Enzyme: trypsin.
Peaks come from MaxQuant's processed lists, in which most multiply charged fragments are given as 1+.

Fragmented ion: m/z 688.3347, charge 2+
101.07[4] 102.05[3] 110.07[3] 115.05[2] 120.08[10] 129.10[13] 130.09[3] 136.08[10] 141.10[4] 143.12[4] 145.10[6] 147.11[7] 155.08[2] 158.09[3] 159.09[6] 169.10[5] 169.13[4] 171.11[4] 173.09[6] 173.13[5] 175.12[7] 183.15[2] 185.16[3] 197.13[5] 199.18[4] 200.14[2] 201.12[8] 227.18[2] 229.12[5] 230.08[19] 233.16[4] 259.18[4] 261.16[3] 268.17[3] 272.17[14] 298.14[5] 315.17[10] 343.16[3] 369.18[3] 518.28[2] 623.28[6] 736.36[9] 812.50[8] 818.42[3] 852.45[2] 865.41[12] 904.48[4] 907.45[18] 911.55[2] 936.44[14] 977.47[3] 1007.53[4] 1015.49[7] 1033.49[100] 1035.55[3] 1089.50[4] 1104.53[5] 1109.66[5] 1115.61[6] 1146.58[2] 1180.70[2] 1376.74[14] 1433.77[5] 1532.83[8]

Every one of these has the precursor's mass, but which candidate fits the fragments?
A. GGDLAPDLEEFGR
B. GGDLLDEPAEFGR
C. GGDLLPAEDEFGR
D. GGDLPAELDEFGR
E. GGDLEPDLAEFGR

D

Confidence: strong
Matched peaks: 102.05: Imm-E, 115.05: b2, 120.08: Imm-F, 141.10: internal PA-CO, 158.09: y1-NH3, 169.10: internal PA, 175.12: y1, 201.12: internal DL-CO, 229.12: internal DL, 230.08: b3, 298.14: internal PAE, 315.17: a4, 343.16: b4, 623.28: y5, 736.36: y6, 865.41: y7, 936.44: y8, 1015.49: y9-H2O, 1033.49: y9, 1146.58: y10